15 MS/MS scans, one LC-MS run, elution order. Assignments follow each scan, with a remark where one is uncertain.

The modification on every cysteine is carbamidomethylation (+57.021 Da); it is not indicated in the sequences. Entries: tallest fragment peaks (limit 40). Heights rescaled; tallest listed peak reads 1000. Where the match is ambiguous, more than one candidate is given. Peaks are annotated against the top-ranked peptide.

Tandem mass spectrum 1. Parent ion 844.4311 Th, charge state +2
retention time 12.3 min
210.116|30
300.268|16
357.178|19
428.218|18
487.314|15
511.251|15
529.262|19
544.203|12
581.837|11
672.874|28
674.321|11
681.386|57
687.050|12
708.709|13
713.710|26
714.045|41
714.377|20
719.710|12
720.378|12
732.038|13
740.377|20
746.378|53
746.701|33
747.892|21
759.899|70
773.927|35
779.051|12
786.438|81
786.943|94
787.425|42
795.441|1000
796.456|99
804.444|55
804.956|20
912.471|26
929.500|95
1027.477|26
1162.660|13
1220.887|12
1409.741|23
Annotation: y4+ (487.31) | y8+ (1027.48) | b3+ +VEQ (357.18) | b4+ +A (428.22) | b5+ +T (529.26) | y8-H3PO4+ (929.50) | y10-H3PO4+ (1162.66) | y10-H3PO4++ (581.84) | y12-H3PO4++ (681.39) | b5-H2O+ (511.25) | b13-H3PO4+ (1409.74) | precursor-H3PO4++ (795.44)
Assignment: VEQATK(+4)PS(ph)FESGR(+6)R(+6) - fairly high; or VEQATK(+4)PSFES(ph)GR(+6)R(+6) - very low
Molecular formula: C55[13C]12H107[2H]4N22O26P; Bonds covered: 5 of 13; Protein's organism: Homo sapiens; Order not fixed by the main ion series: V1-Q3, P7-E10, S11-R14

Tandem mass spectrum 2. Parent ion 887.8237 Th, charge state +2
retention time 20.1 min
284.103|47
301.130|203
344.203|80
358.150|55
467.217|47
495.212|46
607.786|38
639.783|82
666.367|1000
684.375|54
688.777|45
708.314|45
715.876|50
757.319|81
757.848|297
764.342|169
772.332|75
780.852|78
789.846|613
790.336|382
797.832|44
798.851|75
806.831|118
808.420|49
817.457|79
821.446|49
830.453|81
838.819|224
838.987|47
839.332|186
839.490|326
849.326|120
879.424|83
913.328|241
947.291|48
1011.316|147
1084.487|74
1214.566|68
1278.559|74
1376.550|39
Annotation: y2+ +YR(+6) (344.20) | y6+ (764.34) | b2+ +YH (301.13) | b3+ +G (358.15) | b4+ +H (495.21) | b8+ (1011.32) | y6-H3PO4+ (666.37) | y12-H3PO4+ (1376.55) | y12-H3PO4++ (688.78) | b8-H3PO4+ (913.33) | a4+ (467.22) | precursor-H3PO4++ (838.82)
Assignment: YHGHS(ph)M(ox)SDPGVS(ph)YR(+6) - low; or YHGHSM(ox)S(ph)DPGVS(ph)YR(+6) - very low

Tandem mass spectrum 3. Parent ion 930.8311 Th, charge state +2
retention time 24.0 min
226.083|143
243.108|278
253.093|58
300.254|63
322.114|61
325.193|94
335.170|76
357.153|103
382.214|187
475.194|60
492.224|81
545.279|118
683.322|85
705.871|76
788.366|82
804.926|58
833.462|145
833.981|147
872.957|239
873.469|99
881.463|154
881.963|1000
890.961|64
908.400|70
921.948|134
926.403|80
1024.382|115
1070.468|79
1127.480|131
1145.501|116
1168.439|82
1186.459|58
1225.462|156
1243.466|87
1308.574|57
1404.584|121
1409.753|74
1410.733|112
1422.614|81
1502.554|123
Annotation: y3+ +SGR(+6) (325.19) | y4+ +G (382.21) | y5+ +Y (545.28) | b2+ +NQ (243.11) | b4+ +GG (357.15) | y8-H3PO4+ (788.37) | y12-H3PO4+ (1186.46) | y13-H3PO4+ (1243.47) | b2-NH3+ (226.08)
Assignment: NQGGYGGS(ph)SSS(ph)SSYGSGR(+6) - very low; or NQGGYGGS(ph)SSSS(ph)SYGSGR(+6) - very low; or NQGGYGGS(ph)SSSSS(ph)YGSGR(+6) - very low; or NQGGYGGSSS(ph)S(ph)SSYGSGR(+6) - very low

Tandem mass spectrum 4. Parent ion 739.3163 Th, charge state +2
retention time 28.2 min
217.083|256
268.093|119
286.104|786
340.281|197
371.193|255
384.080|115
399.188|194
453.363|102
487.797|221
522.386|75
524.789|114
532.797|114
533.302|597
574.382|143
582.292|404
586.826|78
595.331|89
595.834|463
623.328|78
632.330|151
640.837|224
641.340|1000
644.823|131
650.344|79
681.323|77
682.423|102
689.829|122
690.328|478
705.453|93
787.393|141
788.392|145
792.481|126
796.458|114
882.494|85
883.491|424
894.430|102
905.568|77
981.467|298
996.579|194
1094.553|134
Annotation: y3+ +GK(+4)K(+4) (340.28) | y4+ +I (453.36) | y7+ +NCS(ph) (894.43) | y8+ +S (981.47) | y9+ +L (1094.55) | b2+ +SE (217.08) | b3+ +S(ph) (384.08) | y5-H3PO4+ (522.39) | y6-H3PO4+ (682.42) | y7-H3PO4+ (796.46) | y8-H3PO4+ (883.49) | y9-H3PO4+ (996.58) | y10-H3PO4++ (582.29) | b3-H3PO4+ (286.10) | b4-H3PO4+ (399.19) | precursor-H3PO4++ (690.33)
Assignment: SES(ph)LSNCS(ph)IGK(+4)K(+4) - high
Molecular formula: C52H86[2H]8N16O27P2S; Bonds covered: 6 of 11; Protein's organism: Homo sapiens; Order not fixed by the main ion series: S1-E2, N6-S8, G10-K12

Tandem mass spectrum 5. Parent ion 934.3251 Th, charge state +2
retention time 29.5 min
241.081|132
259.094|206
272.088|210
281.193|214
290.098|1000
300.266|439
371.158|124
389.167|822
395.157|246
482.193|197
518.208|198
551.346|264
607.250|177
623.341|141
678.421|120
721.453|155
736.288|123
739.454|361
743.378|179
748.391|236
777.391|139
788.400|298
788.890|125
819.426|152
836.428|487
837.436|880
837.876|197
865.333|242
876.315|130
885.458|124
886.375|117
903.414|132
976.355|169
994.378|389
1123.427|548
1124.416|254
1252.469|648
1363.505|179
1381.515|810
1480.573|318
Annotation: b5+ (607.25) | b6+ +E (736.29) | b7+ +E (865.33) | b8+ +E (994.38) | b9+ +E (1123.43) | b10+ +E (1252.47) | b11+ +E (1381.52) | b12+ +V (1480.57) | y3-H3PO4+ (290.10) | y4-H3PO4+ (389.17) | y5-H3PO4+ (518.21) | b8-H2O+ (976.36) | b11-H2O+ (1363.51) | internal-EE-H2O (241.08) | internal-EE (259.09)
Assignment: K(+4)DDEDEEEEEEVS(ph)DS - fairly high; or K(+4)DDEDEEEEEEVSDS(ph) - very low
Molecular formula: C68H99[2H]4N16O43P; Bonds covered: 8 of 14; Protein's organism: Homo sapiens; Order not fixed by the main ion series: K1-D5, S13-S15

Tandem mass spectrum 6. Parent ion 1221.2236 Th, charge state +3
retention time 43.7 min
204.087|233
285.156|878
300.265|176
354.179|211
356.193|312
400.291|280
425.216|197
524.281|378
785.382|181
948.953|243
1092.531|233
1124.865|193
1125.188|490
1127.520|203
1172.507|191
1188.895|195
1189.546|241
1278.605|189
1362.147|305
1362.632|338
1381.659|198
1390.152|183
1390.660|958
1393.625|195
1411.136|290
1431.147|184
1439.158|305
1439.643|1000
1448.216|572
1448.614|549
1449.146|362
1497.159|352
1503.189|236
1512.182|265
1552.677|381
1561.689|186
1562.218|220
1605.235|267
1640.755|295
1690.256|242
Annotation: y3+ +K(+4)SR(+6) (400.29) | y11+ (1278.61) | y12+ +D (1393.63) | y28++ (1411.14) | y29++ +G (1439.64) | b3+ +NAV (285.16) | b4+ +A (356.19) | y18-H3PO4++ (948.95) | y21-H3PO4++ (1092.53) | y28-H3PO4++ (1362.15) | y29-H3PO4++ (1390.66) | b5-H2O+ (425.22) | b6-H2O+ (524.28) | b16-H2O+ (1362.63)
Assignment: NAVASVQNGPGGGPSSSSIGSAS(ph)K(+4)SDESSTEETDK(+4)SR(+6) - very low; or NAVASVQNGPGGGPSSSSIGS(ph)ASK(+4)SDESSTEETDK(+4)SR(+6) - very low; or NAVASVQNGPGGGPSSSSIGSASK(+4)S(ph)DESSTEETDK(+4)SR(+6) - very low

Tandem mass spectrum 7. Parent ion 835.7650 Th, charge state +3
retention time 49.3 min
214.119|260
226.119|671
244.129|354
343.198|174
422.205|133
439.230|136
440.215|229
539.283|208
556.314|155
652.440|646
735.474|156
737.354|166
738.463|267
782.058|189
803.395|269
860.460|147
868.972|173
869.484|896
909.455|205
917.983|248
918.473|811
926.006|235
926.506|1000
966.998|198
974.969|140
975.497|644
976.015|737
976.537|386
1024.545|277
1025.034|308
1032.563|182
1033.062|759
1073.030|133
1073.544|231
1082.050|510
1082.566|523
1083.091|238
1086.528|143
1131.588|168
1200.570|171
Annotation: y5+ (652.44) | y15++ (918.47) | y16++ +N (975.50) | y17++ +V (1025.03) | y18++ +N (1082.05) | y19++ +V (1131.59) | b3+ +GSV (244.13) | b4+ +V (343.20) | b6+ +NV (556.31) | y6-H3PO4+ (735.47) | y15-H3PO4++ (869.48) | y16-H3PO4++ (926.51) | y18-H3PO4++ (1033.06) | y18-NH3++ (1073.54) | b3-H2O+ (226.12) | b5-H2O+ (439.23) | b5-NH3+ (440.22) | b6-NH3+ (539.28) | internal-VN (214.12)
Assignment: GSVVNVNPTNTR(+6)PQSDT(ph)PEIR(+6)K(+4) - fairly high
Molecular formula: C88[13C]12H166[2H]4N33O39P; Bonds covered: 6 of 21; Protein's organism: Homo sapiens; Order not fixed by the main ion series: G1-V3, P8-T17, P18-K22

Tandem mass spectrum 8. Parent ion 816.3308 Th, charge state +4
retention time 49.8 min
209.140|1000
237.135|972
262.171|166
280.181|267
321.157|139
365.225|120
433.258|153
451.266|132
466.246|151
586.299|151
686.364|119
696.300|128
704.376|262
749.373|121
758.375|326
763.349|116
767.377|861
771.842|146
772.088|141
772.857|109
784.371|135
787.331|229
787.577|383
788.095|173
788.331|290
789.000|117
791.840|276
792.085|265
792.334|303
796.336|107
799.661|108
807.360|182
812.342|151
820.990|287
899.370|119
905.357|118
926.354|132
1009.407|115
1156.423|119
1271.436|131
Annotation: y2+ +EK(+4) (280.18) | y4+ +AD (466.25) | y6+ +DD (696.30) | y8+ +DD (926.35) | y11+ +DDD (1271.44) | y21+++ (820.99) | b2+ +HV (237.14) | b4+ +TL (451.27) | y2-H2O+ (262.17) | b4-H2O+ (433.26) | b7-H3PO4+ (704.38) | a2+ (209.14) | precursor-H3PO4++++ (791.84) | precursor-H3PO4++++ iso1 (792.09) | precursor-H3PO4++++ iso2 (792.33)
Assignment: HVTLPSS(ph)PR(+6)SNT(ph)PM(ox)GDK(+4)DDDDDDDADEK(+4) - low; or HVTLPSS(ph)PR(+6)S(ph)NTPM(ox)GDK(+4)DDDDDDDADEK(+4) - very low; or HVTLPS(ph)SPR(+6)SNT(ph)PM(ox)GDK(+4)DDDDDDDADEK(+4) - very low

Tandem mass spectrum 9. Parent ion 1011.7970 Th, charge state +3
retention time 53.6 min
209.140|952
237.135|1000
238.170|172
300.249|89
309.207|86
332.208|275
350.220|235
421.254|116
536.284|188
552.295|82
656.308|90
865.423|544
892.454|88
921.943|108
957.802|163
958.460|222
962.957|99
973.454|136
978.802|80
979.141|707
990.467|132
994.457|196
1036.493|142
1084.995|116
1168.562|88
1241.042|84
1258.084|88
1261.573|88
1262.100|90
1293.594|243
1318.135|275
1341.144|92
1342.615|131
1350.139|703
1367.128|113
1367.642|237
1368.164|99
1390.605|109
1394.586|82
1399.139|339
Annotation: y2+ +SK(+4) (238.17) | y3+ +A (309.21) | y5+ +NE (552.30) | y8+ +PSE (865.42) | y9+ +E (994.46) | y24++ (1399.14) | b2+ +HV (237.14) | b3+ +I (350.22) | b4+ +A (421.25) | b5+ +D (536.28) | b8+ +QEV (892.45) | b18++ (1085.00) | y21-NH3++ (1241.04) | y22-H3PO4++ (1258.08) | y23-H3PO4++ (1293.59) | y24-H3PO4++ (1350.14) | y24-CH4SO++ (1367.13) | y24-NH3++ (1390.61) | b3-H2O+ (332.21) | b16-H3PO4++ (921.94) | a2+ (209.14) | precursor-H3PO4+++ (979.14) | precursor-CH4SO+++ (990.47)
Assignment: HVIADQEVM(ox)ETNR(+6)VES(ph)VEPSENEASK(+4) - medium; or HVIADQEVM(ox)ET(ph)NR(+6)VESVEPSENEASK(+4) - very low
Protein's organism: Homo sapiens

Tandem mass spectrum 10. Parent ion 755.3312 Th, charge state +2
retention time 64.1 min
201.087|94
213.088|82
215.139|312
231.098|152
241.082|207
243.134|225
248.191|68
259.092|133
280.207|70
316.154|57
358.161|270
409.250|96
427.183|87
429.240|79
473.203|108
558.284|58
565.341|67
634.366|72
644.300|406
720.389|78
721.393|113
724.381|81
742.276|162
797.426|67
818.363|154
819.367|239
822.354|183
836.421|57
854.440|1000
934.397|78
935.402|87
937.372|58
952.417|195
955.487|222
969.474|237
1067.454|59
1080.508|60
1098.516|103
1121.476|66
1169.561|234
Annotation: y2+ +VR(+6) (280.21) | y3+ +E (409.25) | y5+ +GV (565.34) | y8+ +GYS(ph) (952.42) | y9+ +D (1067.45) | b2+ +EL (243.13) | y6-H3PO4+ (634.37) | y6-NH3++ (358.16) | y7-H3PO4+ (797.43) | y8-H3PO4+ (854.44) | y8-NH3+ (935.40) | y9-H3PO4+ (969.47) | y10-H3PO4+ (1098.52) | y11-H3PO4+ (1169.56) | a2+ (215.14) | internal-AE (201.09)
Assignment: ELAEDGYS(ph)GVEVR(+6) - high
Molecular formula: C54[13C]6H95N16O27P; Bonds covered: 6 of 12; Protein's organism: Homo sapiens; Order not fixed by the main ion series: E1-L2, A3-E4, G6-S8, G9-V10, V12-R13

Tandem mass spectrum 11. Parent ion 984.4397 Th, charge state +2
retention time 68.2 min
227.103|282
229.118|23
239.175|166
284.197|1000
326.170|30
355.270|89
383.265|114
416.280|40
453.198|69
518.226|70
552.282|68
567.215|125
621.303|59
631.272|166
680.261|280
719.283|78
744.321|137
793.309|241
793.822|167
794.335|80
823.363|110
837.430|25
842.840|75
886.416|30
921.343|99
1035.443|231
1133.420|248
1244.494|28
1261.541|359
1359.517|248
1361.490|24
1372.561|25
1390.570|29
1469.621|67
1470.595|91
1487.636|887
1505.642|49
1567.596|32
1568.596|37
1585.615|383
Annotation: y4+ (552.28) | y5+ +S(ph) (719.28) | y7+ +SD (921.34) | y9+ +PD (1133.42) | y9++ (567.22) | y11+ +PE (1359.52) | y11++ (680.26) | y13+ +PE (1585.62) | y13++ (793.31) | y14++ +V (842.84) | b3+ +ALV (284.20) | b4+ +V (383.27) | y5-H3PO4+ (621.30) | y7-H3PO4+ (823.36) | y9-H3PO4+ (1035.44) | y9-H3PO4++ (518.23) | y11-H3PO4+ (1261.54) | y11-H3PO4++ (631.27) | y12-H3PO4+ (1390.57) | y13-H3PO4+ (1487.64) | y13-H2O+ (1567.60) | y13-NH3+ (1568.60) | y13-H3PO4++ (744.32) | a4+ (355.27) | internal-PE (227.10) | internal-VPE (326.17) | internal-PEPE (453.20)
Assignment: ALVVPEPEPDSDS(ph)NQER(+6) - high
Molecular formula: C72[13C]6H125N22O35P; Bonds covered: 7 of 16; Protein's organism: Homo sapiens; Order not fixed by the main ion series: A1-V3, P5-E6, P7-E8, P9-D10, S11-D12, N14-R17

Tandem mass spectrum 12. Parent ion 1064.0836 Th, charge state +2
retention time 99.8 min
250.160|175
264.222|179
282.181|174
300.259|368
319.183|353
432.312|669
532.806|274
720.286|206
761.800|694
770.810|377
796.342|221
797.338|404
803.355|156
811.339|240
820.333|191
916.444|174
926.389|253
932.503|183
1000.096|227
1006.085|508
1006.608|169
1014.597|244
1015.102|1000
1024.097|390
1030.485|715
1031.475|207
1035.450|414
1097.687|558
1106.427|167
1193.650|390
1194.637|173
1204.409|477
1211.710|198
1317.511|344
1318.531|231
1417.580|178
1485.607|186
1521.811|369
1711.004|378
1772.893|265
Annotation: y2+ +LK(+4) (264.22) | y4+ +PA (432.31) | y11+ (1097.69) | y17+ (1711.00) | b2+ +R(+6)S (250.16) | b7+ (803.36) | b8+ +I (916.44) | b9+ +N (1030.49) | b3-H3PO4+ (319.18) | b9-H3PO4+ (932.50) | precursor-H3PO4++ (1015.10) | internal-PAL (282.18)
Assignment: R(+6)SS(ph)PAAFINPPIGTVTPALK(+4) - fairly high
Molecular formula: C87[13C]6H150[2H]4N25O29P; Bonds covered: 7 of 19; Protein's organism: Homo sapiens; Order not fixed by the main ion series: R1-S2, P4-F7, P10-T16, P17-A18, L19-K20

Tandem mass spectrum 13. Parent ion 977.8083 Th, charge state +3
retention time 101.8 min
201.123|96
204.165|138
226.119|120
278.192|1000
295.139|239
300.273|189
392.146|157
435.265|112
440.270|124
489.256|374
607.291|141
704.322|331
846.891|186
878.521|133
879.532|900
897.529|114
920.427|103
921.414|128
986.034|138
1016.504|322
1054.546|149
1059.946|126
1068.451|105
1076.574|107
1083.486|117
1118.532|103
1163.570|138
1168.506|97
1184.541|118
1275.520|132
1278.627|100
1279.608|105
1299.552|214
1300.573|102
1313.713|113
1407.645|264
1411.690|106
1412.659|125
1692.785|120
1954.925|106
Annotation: y2+ +PR(+6) (278.19) | y8++ (489.26) | y9+ +V (1076.57) | y12+ +GDY (1411.69) | b9+ (1016.50) | b10+ +F (1163.57) | b12+ +ED (1407.65) | b12++ (704.32) | b15+ +IGD (1692.79) | b15++ (846.89) | b17+ +YV (1954.93) | y8-H3PO4+ (879.53) | y8-H3PO4++ (440.27) | y12-H3PO4+ (1313.71) | b23-H3PO4++ (1278.63) | internal-FED (392.15)
Assignment: K(+4)PPEADM(ox)NIFEDIGDYVPSTTK(+4)T(ph)PR(+6) - low; or K(+4)PPEADM(ox)NIFEDIGDYVPS(ph)TTK(+4)TPR(+6) - very low

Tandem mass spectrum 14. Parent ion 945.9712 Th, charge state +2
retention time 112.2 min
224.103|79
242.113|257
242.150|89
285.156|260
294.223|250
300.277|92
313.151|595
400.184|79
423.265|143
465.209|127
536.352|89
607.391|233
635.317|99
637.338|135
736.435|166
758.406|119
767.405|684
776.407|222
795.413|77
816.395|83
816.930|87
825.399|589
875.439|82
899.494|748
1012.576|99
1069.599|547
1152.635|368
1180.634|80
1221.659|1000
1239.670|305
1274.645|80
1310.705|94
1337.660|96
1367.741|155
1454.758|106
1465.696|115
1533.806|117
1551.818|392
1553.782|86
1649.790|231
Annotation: y2+ +LR(+6) (294.22) | y3+ +E (423.27) | y4+ +L (536.35) | y5+ +A (607.39) | y6+ +E (736.44) | y7+ +Y (899.49) | y8+ +I (1012.58) | y9+ +G (1069.60) | y11+ +ST(ph) (1337.66) | y13+ +GA (1465.70) | y15+ +PS (1649.79) | y15++ (825.40) | b3+ +AAV (242.15) | y10-H3PO4+ (1152.64) | y11-H3PO4+ (1239.67) | y12-H3PO4+ (1310.71) | y13-H3PO4+ (1367.74) | y14-H3PO4+ (1454.76) | y15-H3PO4+ (1551.82) | y15-H3PO4++ (776.41) | y15-H2O++ (816.40) | internal-PSG-H2O (224.10) | internal-PSG (242.11) | internal-PSGA (313.15) | internal-PSGAS (400.18)
Assignment: AAVPSGAST(ph)GIYEALELR(+6) - medium; or AAVPSGAS(ph)TGIYEALELR(+6) - very low

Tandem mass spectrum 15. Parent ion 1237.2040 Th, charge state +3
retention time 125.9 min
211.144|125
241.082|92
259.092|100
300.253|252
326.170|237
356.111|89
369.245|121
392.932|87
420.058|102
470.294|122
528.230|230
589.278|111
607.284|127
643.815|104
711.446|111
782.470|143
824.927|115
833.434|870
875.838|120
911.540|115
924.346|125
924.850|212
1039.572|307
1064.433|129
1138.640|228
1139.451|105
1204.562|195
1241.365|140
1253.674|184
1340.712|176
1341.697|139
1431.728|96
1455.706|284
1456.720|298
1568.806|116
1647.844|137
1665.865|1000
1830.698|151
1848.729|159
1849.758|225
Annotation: y3+ +FAK(+4) (369.25) | y4+ +T (470.29) | y6+ +LQ (711.45) | y7+ +A (782.47) | y9+ +EQ (1039.57) | y10+ +V (1138.64) | y11+ +D (1253.67) | y12+ +S (1340.71) | y13+ +D (1455.71) | y14+ +L (1568.81) | y15+ +P (1665.87) | y15++ (833.43) | b2+ +EE (259.09) | b5+ +K(+4)ES (607.28) | y15-H2O+ (1647.84) | y15-NH3++ (824.93) | b2-H2O+ (241.08) | b5-H2O+ (589.28) | b15-H3PO4++ (924.35) | internal-PL (211.14) | internal-PLD (326.17) | internal-PLDSD (528.23) | b15-H3PO4++ iso1 (924.85) | y13+ iso1 (1456.72)
Assignment: EEK(+4)ESPFS(ph)S(ph)EEEEEDVPLDSDVEQALQTFAK(+4) - low; or EEK(+4)ES(ph)PFSS(ph)EEEEEDVPLDSDVEQALQTFAK(+4) - very low; or EEK(+4)ES(ph)PFS(ph)SEEEEEDVPLDSDVEQALQTFAK(+4) - very low
Protein's organism: Homo sapiens

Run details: Sample: Homo sapiens. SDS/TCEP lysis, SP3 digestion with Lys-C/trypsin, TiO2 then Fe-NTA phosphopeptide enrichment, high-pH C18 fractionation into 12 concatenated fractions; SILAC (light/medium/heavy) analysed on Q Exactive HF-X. Protein cleavage by trypsin. Fragmentation was carried out by HCD, with Q Exactive HF-X as the instrument.